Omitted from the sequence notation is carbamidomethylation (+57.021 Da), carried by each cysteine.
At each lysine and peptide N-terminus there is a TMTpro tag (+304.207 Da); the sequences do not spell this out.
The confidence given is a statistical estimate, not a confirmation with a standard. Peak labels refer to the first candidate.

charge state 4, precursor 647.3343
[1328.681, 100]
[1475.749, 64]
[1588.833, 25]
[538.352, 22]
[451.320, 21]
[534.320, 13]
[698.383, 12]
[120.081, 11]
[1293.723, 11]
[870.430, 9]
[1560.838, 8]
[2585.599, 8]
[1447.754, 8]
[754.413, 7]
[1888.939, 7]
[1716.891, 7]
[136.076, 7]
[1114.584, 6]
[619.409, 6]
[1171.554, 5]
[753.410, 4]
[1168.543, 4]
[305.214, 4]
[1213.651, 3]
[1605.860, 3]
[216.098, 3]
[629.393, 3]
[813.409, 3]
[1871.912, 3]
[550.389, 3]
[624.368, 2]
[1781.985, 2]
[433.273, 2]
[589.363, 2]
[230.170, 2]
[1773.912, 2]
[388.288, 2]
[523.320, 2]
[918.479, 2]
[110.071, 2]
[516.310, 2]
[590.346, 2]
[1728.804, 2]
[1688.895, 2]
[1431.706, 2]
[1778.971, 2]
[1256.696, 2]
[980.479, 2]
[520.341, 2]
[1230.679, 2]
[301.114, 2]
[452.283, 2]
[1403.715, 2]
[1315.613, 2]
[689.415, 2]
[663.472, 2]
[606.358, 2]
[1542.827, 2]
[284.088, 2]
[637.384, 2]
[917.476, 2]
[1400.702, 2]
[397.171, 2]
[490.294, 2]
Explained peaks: 451.320 [y1 +K] | 538.352 [y2 +S] | 698.383 [y3 +C] | 813.409 [y4 +D] | 870.430 [y5 +G] | 1114.584 [b6] | 1213.651 [b7 +V] | 1328.681 [b8 +D] | 1475.749 [b9 +F] | 1588.833 [b10 +L] | 1716.891 [b11 +Q] | 1773.912 [b12 +G] | 1888.939 [b13 +D] | 520.341 [y2-H2O] | 980.479 [y6-H2O] | 1871.912 [b13-NH3] | 1447.754 [a9] | 1560.838 [a10] | 1688.895 [a11] | 301.114 [internal QGD] | 120.081 [imm F] | 136.076 [imm Y] | 305.214 [intact tag]
Sequence: YYRPTEVDFLQGDCSK, firm
Mods: only the fixed ones; Molecular formula: C103[13C]14H178N24[15N]4O35S; Theoretical neutral mass: 2585.3081 Da; Error: -0.0 ppm; Protein match: GDP-mannose 4,6 dehydratase (Gmds, F7FFK9); Location: 323-338; Protein's organism: Rattus norvegicus; Order not fixed by the main ion series: Y1-E6

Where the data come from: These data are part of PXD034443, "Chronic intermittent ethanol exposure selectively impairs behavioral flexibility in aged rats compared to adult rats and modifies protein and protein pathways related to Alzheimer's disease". The sample was taken from Rattus norvegicus. Sample details: material: hippocampus; time: aged (70 weeks old at start); tmt mix: ethanol gavage and water gavage rats; fraction: 2. Protein digestion was performed with trypsin. Instrument for these spectra: Q Exactive HF.